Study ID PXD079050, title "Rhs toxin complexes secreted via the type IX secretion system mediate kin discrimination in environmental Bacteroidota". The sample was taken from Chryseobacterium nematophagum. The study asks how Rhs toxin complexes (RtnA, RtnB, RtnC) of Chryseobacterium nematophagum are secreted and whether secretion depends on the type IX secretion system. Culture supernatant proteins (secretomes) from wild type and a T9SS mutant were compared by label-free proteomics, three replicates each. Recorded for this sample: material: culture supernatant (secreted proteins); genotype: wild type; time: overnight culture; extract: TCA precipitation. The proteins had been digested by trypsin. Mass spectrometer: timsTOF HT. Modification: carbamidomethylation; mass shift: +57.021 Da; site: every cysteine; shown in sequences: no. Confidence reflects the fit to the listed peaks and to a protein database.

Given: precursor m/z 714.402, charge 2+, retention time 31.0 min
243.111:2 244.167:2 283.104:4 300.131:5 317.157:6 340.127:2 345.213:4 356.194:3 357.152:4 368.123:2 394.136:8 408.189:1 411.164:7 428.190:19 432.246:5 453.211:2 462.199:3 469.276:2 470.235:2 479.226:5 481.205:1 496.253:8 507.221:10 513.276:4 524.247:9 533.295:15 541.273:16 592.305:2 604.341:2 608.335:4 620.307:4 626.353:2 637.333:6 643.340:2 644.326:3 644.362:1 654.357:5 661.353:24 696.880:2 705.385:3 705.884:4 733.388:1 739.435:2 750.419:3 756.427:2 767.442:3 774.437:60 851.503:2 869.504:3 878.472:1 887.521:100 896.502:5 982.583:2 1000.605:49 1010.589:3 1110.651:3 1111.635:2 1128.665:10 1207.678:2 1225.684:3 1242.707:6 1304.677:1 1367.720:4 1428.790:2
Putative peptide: ANNQIILQTSTPK - almost certain
Modifications: none
Theoretical neutral mass: 1426.7780 Da
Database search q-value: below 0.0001
Species: Chryseobacterium nematophagum
Precursor neutral mass: 1426.789 Da
Annotation:
- 887.52: y8
- 774.44: y7
- 1000.61: y9
- 661.35: y6
- 428.19: b4
- 541.27: b5
- 533.30: y5
- 1128.67: y10
- 524.25: b5-NH3
- 411.16: b4-NH3
- 1242.71: y11
- 637.33: b6-NH3
- 300.13: b3
- 432.25: y4
- 654.36: b6
- 345.21: y3
- 283.10: b3-NH3
- 357.15: NNQ internal
- 513.28: a5
- 705.88: precursor-NH3(2+)
- 356.19: NQI internal
- 705.39: precursor-H2O(2+)
- 767.44: b7
- 869.50: y8-H2O
- 644.33: y6-NH3
- 1225.68: y11-NH3
- 1110.65: y10-H2O
- 750.42: b7-NH3
- 470.24: NNQI internal
- 1111.64: y10-NH3
- 244.17: y2
- 643.34: y6-H2O
- 756.43: y7-H2O
- 243.11: NQ internal
- 469.28: NQII internal
- 878.47: b8-NH3